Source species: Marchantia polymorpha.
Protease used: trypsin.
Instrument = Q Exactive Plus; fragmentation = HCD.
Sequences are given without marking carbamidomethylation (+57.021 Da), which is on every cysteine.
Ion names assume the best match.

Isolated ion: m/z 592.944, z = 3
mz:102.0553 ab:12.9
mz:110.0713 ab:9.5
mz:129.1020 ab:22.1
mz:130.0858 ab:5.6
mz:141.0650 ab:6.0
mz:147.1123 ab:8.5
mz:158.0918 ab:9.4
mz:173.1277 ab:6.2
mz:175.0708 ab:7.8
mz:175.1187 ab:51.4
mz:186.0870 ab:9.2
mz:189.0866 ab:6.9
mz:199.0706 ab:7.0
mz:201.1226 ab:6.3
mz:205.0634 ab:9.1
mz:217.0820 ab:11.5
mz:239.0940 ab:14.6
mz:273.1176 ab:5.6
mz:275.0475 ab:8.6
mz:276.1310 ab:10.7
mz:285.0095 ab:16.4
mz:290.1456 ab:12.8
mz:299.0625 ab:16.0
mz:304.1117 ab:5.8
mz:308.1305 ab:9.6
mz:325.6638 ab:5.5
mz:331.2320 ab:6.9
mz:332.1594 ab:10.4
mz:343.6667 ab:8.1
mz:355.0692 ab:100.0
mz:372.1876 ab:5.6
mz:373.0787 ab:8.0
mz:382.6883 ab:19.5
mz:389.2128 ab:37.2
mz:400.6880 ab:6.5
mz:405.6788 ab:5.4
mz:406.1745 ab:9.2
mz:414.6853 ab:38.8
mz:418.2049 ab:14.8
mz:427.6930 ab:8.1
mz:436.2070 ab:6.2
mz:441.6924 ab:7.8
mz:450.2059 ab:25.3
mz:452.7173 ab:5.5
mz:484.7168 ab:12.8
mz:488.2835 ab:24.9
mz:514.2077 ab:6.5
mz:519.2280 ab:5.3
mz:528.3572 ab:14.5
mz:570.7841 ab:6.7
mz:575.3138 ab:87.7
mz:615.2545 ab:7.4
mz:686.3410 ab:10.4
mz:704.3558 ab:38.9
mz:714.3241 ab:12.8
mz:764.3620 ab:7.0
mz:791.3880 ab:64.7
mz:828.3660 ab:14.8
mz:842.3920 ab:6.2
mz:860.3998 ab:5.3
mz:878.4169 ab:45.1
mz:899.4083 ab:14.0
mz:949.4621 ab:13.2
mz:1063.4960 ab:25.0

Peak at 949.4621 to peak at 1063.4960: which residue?
Taking the difference yields 114.0339, in agreement with asparagine (N), residue mass 114.0429.

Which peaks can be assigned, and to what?
175.1187 → y1
290.1456 → y2
389.2128 → y3
488.2835 → y4
575.3138 → y5
704.3558 → y6
791.3880 → y7
878.4169 → y8
949.4621 → y9
1063.4960 → y10
205.0634 → b2
514.2077 → b5
615.2545 → b6
308.1305 → b6 2+
714.3241 → b7
828.3660 → b8
414.6853 → b8 2+
899.4083 → b9
450.2059 → b9 2+
158.0918 → y1-NH3
273.1176 → y2-NH3
372.1876 → y3-NH3
686.3410 → y6-H2O
860.3998 → y8-H2O
141.0650 → b2-CH4SO
764.3620 → b8-CH4SO
405.6788 → b8-H2O 2+
406.1745 → b8-NH3 2+
441.6924 → b9-NH3 2+
484.7168 → b10-H2O 2+
173.1277 → internal TV-CO
175.0708 → internal SS
186.0870 → internal NA
189.0866 → internal SE-CO
199.0706 → internal SE-H2O
201.1226 → internal TV
217.0820 → internal SE
304.1117 → internal SSE
102.0553 → immonium E
110.0713 → immonium H

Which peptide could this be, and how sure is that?
M(ox)GATHTVNASSESVVDR
Posterior probability: 0.99